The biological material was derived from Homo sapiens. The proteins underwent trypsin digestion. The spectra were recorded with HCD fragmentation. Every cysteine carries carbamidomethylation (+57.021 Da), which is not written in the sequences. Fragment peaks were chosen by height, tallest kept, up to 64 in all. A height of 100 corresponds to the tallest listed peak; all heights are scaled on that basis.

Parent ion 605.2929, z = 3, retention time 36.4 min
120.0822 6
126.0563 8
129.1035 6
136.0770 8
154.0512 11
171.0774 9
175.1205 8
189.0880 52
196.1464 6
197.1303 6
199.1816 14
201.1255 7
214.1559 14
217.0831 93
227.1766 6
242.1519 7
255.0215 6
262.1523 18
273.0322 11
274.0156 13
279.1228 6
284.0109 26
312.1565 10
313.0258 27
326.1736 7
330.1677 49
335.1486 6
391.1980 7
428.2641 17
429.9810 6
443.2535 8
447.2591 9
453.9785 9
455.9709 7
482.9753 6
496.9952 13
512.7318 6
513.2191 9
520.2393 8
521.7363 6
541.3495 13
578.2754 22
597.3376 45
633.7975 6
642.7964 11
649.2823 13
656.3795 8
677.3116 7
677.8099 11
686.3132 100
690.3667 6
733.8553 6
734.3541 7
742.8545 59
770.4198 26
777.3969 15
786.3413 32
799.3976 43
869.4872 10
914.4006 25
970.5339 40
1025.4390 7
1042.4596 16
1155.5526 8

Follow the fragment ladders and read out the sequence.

With m/z 605.2929 and charge 3+, the precursor has a neutral mass of 1812.857 Da.

y-ion ladder, read starting at the C-terminus, from H2O plus a proton (19.018):
y1 175.1205: +156.1027 = R
y2 262.1523: +87.0318 = S
y3 391.1980: +129.0457 = E
y4 520.2393: +129.0413 = E
y5 649.2823: +129.0430 = E
y6 786.3413: +137.0590 = H
y7 914.4006: +128.0593 = Q
y8 1042.4596: +128.0590 = Q
y9 1155.5526: +113.0930 = L/I
From the last y ion to the whole peptide (MH+): 658.31 = a stretch that the mass alone does not identify

Starting from a proton (1.007), the b series reads from the N-terminus:
b2 217.0831: +216.0758 = a mass that would fit D + T, or E + S
b3 330.1677: +113.0846 = L/I
b4 443.2535: +113.0858 = L/I

Given the precursor mass, the b ion at 443.2535 and the y ion at 1155.5526 break bonds that are 216.07 apart: a mass that would fit D + T, or E + S

Partial sequence: [216.0758]LL[216.07]LQQHEEESR. L is written for L/I.

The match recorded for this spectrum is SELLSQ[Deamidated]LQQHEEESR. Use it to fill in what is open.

216.0758: SE, 216.075 by calculation
216.07: SQ[Deamidated], 216.075 by calculation
Peptide mass: 1812.849 Da (calculated).

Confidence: 0.99
Peak assignments: 686.3132 y11++, 217.0831 b2, 742.8545 y12++, 189.0880 a2, 330.1677 b3, 799.3976 y13++, 786.3413 y6, 914.4006 y7, 578.2754 y9++, 262.1523 y2, 1042.4596 y8, 199.1816 internal-LL-CO, 214.1559 internal-LQ-CO, 649.2823 y5, 642.7964 y10++, 677.8099 y11-H2O++ isotope, 312.1565 b3-H2O, 513.2191 y8-NH3++, 520.2393 y4, 175.1205 y1, 443.2535 b4, 1155.5526 y9, 677.3116 y11-H2O++, 391.1980 y3, 1025.4390 y8-NH3, 734.3541 y12-H2O++ isotope, 201.1255 internal-LS, 242.1519 internal-LQ, 512.7318 y8-H2O++, 521.7363 y8++, 633.7975 y10-H2O++, 227.1766 internal-LL, 733.8553 y12-H2O++